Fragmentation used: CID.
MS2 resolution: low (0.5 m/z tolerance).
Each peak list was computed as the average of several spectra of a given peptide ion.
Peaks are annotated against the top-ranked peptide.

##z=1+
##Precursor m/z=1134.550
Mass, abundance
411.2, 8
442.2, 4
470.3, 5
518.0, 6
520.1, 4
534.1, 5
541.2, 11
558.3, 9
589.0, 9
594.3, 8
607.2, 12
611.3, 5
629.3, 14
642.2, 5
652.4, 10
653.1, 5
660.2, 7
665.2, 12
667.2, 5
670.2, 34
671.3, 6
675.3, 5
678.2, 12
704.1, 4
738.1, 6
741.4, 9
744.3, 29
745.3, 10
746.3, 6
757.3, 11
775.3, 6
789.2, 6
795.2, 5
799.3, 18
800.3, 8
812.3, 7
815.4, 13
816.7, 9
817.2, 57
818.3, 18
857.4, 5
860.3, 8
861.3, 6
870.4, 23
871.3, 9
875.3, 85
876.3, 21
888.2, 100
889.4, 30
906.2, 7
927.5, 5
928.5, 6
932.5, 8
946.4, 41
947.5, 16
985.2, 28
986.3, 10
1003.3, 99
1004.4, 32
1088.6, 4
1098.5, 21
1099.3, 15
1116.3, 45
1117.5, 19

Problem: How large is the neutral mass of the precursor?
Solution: Neutral mass = 1 × (m/z − 1.00728) = 1133.543 Da.

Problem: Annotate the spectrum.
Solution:
| m/z | ion |
|---|---|
| 541.2 | b6 |
| 665.2 | y6 |
| 670.2 | b7 |
| 671.3 | b7 M+1 |
| 799.3 | b8-H2O |
| 800.3 | b8-H2O M+1 |
| 817.2 | b8 |
| 818.3 | b8 M+1 |
| 875.3 | y8 |
| 876.3 | y8 M+1 |
| 888.2 | b9 |
| 946.4 | y9 |
| 947.5 | y9 M+1 |
| 1003.3 | b10 |
| 1004.4 | b10 M+1 |
| 1116.3 | p-H2O |

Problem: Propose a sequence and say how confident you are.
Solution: GMAPIAEFADL
Assignment confidence: 0.99

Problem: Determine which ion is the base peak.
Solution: The ion at m/z 888.2 is b9, corresponding to the first 9 residues (GMAPIAEFA), charge 1+.